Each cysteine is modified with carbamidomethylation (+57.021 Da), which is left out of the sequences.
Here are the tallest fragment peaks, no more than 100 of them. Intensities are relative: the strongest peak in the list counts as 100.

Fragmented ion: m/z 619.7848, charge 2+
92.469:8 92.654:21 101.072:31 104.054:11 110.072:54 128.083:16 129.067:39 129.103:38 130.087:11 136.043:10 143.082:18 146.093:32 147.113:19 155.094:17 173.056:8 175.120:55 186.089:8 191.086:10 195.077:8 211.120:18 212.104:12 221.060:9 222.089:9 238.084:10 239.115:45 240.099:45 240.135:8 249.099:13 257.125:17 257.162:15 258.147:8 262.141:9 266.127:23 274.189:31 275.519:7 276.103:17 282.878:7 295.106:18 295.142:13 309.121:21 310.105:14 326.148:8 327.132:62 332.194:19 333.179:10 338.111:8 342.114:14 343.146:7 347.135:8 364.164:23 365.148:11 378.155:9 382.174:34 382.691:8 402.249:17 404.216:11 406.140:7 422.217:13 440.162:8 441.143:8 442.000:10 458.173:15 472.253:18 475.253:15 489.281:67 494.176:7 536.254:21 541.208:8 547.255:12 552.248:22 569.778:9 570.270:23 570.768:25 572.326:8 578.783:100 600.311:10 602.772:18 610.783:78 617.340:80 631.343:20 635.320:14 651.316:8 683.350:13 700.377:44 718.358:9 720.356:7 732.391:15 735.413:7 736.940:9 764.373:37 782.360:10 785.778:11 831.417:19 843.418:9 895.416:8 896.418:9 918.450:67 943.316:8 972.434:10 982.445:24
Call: QQSMM[+15.9949]QSQVR
Estimated confidence: very high
Other possibilities: none found
Intensity explained: 42%; Backbone bonds with an ion: 8 of 9; From protein: LIM and SH3 domain protein 1 (LASP1, A0A671W8L0); Location: 76-85; Taxon: Sparus aurata; Measured neutral mass: 1237.555 Da; Residues whose order the peaks leave open: none
Identified fragments: 101.07 is a1 | 104.05 is immonium M | 175.12 is y1 | 239.12 is b2-H2O | 240.10 is b2-NH3 | 257.13 is b2 | 257.16 is y2-NH3 | 274.19 is y2 | 326.15 is b3-H2O | 327.13 is b3-NH3 | 382.69 is y6^2 | 402.25 is y3 | 458.17 is b4-NH3 | 472.25 is y4-NH3 | 489.28 is y4 | 494.18 is int. QSMM[+15.9949] | 600.31 is y5-NH3 | 610.78 is parent-H2O^2 | 617.34 is y5 | 700.38 is y6-CH4SO | 764.37 is y6 | 831.42 is y7-CH4SO | 895.42 is y7 | 896.42 is y7 M+1 | 918.45 is y8-CH4SO | 982.45 is y8

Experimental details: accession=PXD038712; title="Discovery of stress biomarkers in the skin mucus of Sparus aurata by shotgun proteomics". The sample was obtained from Sparus aurata. Experimental condition: material: skin mucus; treatment: hypoxia. Digestion of the proteins employed trypsin. Instrument of acquisition: Q Exactive.